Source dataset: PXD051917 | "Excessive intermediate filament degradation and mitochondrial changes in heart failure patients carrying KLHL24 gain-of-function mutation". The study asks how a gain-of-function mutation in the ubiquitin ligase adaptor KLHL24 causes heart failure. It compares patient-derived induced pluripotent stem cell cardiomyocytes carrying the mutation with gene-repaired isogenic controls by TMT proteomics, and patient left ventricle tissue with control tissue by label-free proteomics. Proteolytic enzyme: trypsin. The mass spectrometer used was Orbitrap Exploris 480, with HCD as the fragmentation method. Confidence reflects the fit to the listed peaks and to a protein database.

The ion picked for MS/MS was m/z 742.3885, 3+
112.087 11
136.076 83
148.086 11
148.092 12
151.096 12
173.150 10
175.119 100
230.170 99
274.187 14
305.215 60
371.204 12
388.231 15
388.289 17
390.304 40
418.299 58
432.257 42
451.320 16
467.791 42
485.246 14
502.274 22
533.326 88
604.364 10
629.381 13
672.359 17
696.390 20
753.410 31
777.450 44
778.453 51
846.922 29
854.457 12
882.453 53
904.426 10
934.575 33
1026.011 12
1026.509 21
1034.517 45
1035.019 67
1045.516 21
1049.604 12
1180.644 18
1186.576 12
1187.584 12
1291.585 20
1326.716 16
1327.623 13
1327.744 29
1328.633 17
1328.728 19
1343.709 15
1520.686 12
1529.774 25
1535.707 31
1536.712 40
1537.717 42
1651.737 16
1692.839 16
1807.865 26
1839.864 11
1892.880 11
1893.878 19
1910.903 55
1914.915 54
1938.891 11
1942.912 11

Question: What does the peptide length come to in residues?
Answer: It has 13 residues.

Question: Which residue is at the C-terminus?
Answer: Residue: arginine (R).

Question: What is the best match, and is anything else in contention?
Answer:
1. [TMTpro]-IDYGEYMDK[TMTpro]NNVR: 99%

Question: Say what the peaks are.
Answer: immonium R-17 (112.087), immonium Y (136.076), y1 (175.119), y2 (274.187), intact tag (305.215), y3-17 (371.204), y3 (388.231), a1 (390.304), b1 (418.299), y5^2 (467.791), y4-17 (485.246), y4 (502.274), b2 (533.326), y8^2 (672.359), b3 (696.390), b4 (753.410), y11^2 (846.922), a5 (854.457), b5 (882.453), y5 (934.575), b6 (1045.516), y6 (1049.604), y7 (1180.644), b8 (1291.585), y8 (1343.709), y10 (1529.774), y11 (1692.839), y12 (1807.865)

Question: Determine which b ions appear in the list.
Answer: b1, b2, b3, b4, b5, b6 and b8.

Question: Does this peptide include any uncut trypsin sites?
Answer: Total missed: 1 (after K9).

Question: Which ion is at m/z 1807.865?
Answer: That peak, m/z 1807.865, is y12: the last 12 residues (DYGEYMDKNNVR), charge 1+.